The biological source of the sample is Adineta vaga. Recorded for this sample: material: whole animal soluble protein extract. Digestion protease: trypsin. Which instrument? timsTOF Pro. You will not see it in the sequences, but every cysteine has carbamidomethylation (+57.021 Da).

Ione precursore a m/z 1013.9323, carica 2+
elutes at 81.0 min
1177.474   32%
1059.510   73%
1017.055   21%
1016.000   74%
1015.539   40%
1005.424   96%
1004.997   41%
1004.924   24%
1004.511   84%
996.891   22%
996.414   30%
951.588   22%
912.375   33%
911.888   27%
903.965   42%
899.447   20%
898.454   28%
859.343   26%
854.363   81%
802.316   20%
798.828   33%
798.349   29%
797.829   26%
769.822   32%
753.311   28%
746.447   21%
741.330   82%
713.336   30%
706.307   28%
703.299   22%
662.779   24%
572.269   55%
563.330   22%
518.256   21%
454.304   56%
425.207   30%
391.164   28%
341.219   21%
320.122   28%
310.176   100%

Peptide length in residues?
Length: 16 residues.

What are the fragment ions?
310.176 (y2); 425.207 (y3); 572.269 (y4); 703.299 (y5); 797.829 (y12^2+); 854.363 (y13^2+); 911.888 (y14^2+); 320.122 (b3); 741.330 (b7); 1177.474 (b10); 662.779 (b11^2+); 859.343 (b14^2+); 713.336 (a7); 1004.924 (p-H2O^2+); 1005.424 (p-NH3^2+)

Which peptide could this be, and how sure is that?
GFDIGNHFCEFMFDYK
Assignment confidence: almost certain, 99%
Lower-ranked matches: none found